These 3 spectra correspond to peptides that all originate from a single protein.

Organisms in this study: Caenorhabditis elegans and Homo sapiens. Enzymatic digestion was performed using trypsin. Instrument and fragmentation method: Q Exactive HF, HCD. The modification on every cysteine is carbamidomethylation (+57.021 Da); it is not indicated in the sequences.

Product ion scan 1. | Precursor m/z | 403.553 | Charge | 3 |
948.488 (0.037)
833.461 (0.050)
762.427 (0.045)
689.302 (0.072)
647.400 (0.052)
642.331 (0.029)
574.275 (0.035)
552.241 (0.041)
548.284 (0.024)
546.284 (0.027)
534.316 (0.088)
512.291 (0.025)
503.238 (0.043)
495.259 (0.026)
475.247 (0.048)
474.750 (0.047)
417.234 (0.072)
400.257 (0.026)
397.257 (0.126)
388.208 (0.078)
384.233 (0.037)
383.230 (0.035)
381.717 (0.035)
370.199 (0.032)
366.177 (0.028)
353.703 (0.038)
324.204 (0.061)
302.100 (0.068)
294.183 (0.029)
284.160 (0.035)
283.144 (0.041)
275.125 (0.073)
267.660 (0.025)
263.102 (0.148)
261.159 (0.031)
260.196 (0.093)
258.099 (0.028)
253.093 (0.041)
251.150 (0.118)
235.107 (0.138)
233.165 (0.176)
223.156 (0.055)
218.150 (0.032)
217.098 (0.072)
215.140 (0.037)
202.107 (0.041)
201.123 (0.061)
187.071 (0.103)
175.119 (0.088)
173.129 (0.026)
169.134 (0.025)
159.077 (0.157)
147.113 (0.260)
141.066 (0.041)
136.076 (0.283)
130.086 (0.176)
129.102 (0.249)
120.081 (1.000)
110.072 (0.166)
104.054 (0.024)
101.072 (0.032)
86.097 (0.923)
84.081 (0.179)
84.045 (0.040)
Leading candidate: LFDADLHHIK
Assignment confidence: 99%
Explained peaks: 84.08 (immonium K-NH3); 86.10 (immonium L/I); 110.07 (immonium H); 120.08 (immonium F); 129.10 (y(1)-H2O); 130.09 (y(1)-NH3); 147.11 (y(1)); 159.08 (internal DA-CO); 187.07 (internal DA); 223.16 (internal LH-CO); 233.17 (a(2)); 235.11 (internal FD-CO); 251.15 (internal LH); 260.20 (y(2)); 261.16 (b(2)); 263.10 (internal FD); 267.66 (y(4)++); 275.13 (internal HH); 302.10 (internal DAD); 324.20 (y(5)++); 366.18 (internal DLH); 381.72 (y(6)++); 388.21 (internal LHH); 397.26 (y(3)); 417.23 (y(7)++); 474.75 (y(8)++); 503.24 (internal DLHH); 534.32 (y(4)); 548.28 (y(9)++); 647.40 (y(5)); 762.43 (y(6)); 833.46 (y(7)); 948.49 (y(8))

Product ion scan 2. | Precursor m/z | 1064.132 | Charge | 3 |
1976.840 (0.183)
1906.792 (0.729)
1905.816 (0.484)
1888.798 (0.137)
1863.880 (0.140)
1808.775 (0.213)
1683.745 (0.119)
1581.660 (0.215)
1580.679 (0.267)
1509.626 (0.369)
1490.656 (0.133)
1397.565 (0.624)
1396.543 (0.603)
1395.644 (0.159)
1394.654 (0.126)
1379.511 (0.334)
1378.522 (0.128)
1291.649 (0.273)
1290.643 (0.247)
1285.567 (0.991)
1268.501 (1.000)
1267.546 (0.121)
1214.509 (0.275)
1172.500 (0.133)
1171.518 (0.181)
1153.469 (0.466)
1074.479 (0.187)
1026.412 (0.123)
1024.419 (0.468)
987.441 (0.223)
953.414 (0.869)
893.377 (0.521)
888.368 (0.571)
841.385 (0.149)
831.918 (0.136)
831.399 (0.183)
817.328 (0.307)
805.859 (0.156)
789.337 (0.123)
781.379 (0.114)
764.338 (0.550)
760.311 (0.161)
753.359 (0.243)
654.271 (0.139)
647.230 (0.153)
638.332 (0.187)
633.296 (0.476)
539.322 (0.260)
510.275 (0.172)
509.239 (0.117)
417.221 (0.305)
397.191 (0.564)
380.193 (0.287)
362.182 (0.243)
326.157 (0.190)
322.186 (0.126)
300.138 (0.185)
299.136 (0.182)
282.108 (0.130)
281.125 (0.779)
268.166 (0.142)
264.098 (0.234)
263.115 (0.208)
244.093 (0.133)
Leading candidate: NPSVGAICDHYAPPMAIQDEMEMSENQR
Assignment confidence: 99%
Explained peaks: 244.09 (internal QD); 281.13 (b(3)-H2O); 282.11 (b(3)-NH3); 299.14 (b(3)); 300.14 (internal PMA); 326.16 (internal PPM); 380.19 (b(4)-H2O); 397.19 (internal APPM); 417.22 (y(3)); 509.24 (b(6)-NH3); 510.28 (internal PPMAI); 633.30 (y(5)); 638.33 (internal PPMAIQ); 764.34 (y(6)); 781.38 (b(8)-H2O); 805.86 (b(15)++); 841.39 (b(16)++); 893.38 (y(7)); 953.41 (y(16)++); 1024.42 (y(8)); 1153.47 (y(9)); 1214.51 (b(11)); 1267.55 (b(12)-H2O); 1268.50 (y(10)); 1285.57 (b(12)); 1378.52 (y(11)-H2O); 1379.51 (y(11)-NH3); 1396.54 (y(11)); 1509.63 (y(12)); 1580.68 (y(13)); 1808.78 (y(15)); 1888.80 (y(16)-NH3); 1905.82 (y(16)); 1976.84 (y(17))

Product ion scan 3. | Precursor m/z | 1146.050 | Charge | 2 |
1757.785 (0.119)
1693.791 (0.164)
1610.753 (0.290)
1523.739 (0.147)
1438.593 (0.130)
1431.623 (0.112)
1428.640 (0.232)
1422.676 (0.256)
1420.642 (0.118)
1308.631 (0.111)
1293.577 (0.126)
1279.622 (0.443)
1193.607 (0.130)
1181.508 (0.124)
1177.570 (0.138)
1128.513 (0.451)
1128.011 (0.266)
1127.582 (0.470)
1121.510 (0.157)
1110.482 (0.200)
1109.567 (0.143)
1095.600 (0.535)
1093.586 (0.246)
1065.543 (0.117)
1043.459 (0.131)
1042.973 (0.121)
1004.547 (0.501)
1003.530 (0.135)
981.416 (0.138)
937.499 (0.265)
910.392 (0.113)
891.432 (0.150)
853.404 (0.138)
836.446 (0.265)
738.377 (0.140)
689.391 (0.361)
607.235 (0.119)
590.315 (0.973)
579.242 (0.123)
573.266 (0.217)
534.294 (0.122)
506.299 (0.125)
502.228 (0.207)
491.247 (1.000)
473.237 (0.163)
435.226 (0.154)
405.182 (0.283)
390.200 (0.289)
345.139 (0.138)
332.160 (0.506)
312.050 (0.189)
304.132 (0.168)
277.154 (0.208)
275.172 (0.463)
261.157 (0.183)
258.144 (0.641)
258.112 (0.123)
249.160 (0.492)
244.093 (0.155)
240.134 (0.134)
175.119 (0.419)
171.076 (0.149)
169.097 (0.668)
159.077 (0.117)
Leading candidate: YITGVM[+15.9949]STNDQQTFVVTDQK
Assignment confidence: 99%
Explained peaks: 159.08 (internal TG); 244.09 (internal DQ); 249.16 (a(2)); 258.14 (y(2)-NH3); 275.17 (y(2)); 277.15 (b(2)); 304.13 (internal GVM[+15.9949]); 345.14 (internal TDQ); 390.20 (y(3)); 405.18 (internal TGVM[+15.9949]); 435.23 (b(4)); 473.24 (y(4)-H2O); 491.25 (y(4)); 506.30 (a(5)); 534.29 (b(5)); 590.32 (y(5)); 689.39 (y(6)); 836.45 (y(7)); 937.50 (y(8)); 1065.54 (y(9)); 1193.61 (y(10)); 1308.63 (y(11)); 1422.68 (y(12)); 1438.59 (b(13)-NH3); 1523.74 (y(13)); 1610.75 (y(14)); 1757.79 (y(15))

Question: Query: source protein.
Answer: Peptidase M3A/M3B catalytic domain-containing protein (eelo-2, O62512, Caenorhabditis elegans).

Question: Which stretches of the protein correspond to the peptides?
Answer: LFDADLHHIK (158-167), YITGVMSTNDQQTFVVTDQK (242-261), NPSVGAICDHYAPPMAIQDEMEMSENQR (744-771).

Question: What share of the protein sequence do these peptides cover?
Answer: That is 58 of 772 residues, so 8%.